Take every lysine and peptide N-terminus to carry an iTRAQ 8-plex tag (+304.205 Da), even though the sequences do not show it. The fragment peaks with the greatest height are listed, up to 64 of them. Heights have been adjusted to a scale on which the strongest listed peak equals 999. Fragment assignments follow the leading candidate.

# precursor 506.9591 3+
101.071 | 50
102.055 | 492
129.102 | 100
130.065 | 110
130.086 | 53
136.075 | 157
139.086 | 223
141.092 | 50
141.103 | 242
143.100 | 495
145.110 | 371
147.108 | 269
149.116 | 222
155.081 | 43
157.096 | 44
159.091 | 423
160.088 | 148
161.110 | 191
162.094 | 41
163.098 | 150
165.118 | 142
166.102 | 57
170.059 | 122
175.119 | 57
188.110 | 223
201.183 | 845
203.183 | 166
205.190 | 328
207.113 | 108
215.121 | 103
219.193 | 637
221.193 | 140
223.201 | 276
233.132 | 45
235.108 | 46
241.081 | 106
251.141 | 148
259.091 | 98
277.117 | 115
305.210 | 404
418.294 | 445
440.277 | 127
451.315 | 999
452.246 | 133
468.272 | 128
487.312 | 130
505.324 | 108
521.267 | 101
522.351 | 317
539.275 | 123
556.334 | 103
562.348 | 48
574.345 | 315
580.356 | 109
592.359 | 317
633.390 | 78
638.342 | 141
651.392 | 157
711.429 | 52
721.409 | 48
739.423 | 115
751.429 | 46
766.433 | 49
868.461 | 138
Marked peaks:
451.32 → y1 +K
522.35 → y2 +A
651.39 → y3 +E
418.29 → b1 +I
505.32 → b2 +S
592.36 → b3 +S
739.42 → b4 +F
868.46 → b5 +E
487.31 → b2-H2O
574.35 → b3-H2O
721.41 → b4-H2O
711.43 → a4
102.06 → E immonium
305.21 → intact tag
First choice: ISSFEEAK (confidence 99%)
Modified residues: only the fixed ones
Formula: C54[13C]14H111N15[15N]2O21
Calculated monoisotopic mass: 1517.8551 Da
Intensity explained: 33%
Cleavages seen: 7 of 7
Precursor neutral mass: 1517.855 Da
Order taken from the database: none

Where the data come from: The biological material was derived from Acanthochromis polyacanthus. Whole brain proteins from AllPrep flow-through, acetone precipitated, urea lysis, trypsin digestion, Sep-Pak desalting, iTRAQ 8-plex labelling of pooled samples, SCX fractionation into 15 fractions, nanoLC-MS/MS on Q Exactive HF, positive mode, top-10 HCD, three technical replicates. Recorded for this sample: material: whole brain; time: juvenile, 5 weeks old; extract: protein, tryptic peptides, SCX fractionated; mixed channels: control and elevated CO2 (short-term, long-term, inter-generational) for sensitive and tolerant parental phenotypes. Digestion was done with trypsin. Analysis was carried out on Q Exactive HF.